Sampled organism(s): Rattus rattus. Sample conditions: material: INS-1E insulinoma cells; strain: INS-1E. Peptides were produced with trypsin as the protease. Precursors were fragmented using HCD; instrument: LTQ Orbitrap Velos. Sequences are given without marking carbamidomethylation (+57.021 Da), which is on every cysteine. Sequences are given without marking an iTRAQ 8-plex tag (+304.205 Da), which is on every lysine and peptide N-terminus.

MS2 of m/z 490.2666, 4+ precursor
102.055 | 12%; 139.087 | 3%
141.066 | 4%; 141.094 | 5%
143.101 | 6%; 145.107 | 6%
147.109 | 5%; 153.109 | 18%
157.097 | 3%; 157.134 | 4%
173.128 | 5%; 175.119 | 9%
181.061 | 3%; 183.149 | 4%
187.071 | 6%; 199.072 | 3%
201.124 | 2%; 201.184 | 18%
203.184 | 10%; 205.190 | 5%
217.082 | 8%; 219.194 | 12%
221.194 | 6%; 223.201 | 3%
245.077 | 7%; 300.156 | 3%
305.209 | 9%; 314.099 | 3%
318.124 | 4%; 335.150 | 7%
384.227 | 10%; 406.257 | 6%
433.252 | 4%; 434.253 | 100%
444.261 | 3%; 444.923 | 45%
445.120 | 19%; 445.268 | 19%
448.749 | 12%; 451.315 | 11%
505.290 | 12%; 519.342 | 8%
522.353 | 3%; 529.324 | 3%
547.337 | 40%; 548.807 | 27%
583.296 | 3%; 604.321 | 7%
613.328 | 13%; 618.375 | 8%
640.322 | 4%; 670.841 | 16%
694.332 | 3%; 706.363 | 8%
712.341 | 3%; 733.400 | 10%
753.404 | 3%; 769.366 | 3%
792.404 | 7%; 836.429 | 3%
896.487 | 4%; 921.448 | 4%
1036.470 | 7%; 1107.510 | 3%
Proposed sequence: ELADESLEKCR
Match probability: 0.99
Modified residues: only the fixed ones
Elemental formula: C68[13C]14H140N22[15N]2O28S
Calculated monoisotopic mass: 1957.0400 Da
Intensity explained: 58%
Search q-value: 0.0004
Source protein: Propionate--CoA ligase (Acss2, A0A8I6GJ11)
Annotation:
ion	m/z
immonium E	102.055
SL-CO internal	173.128
y1	175.119
AD internal	187.071
ES-H2O internal	199.072
SL internal	201.124
ES internal	217.082
DE internal	245.077
LAD internal	300.156
tag ion	305.209
y2-NH3	318.124
y2	335.150
y3++	384.227
a1	406.257
b1	434.253
y4++	448.749
y5++	505.290
a2	519.342
b2-H2O	529.324
b2	547.337
y6++	548.807
y7-H2O++	604.321
y7++	613.328
b3	618.375
y8++	670.841
y9++	706.363
b4	733.400
y4	896.487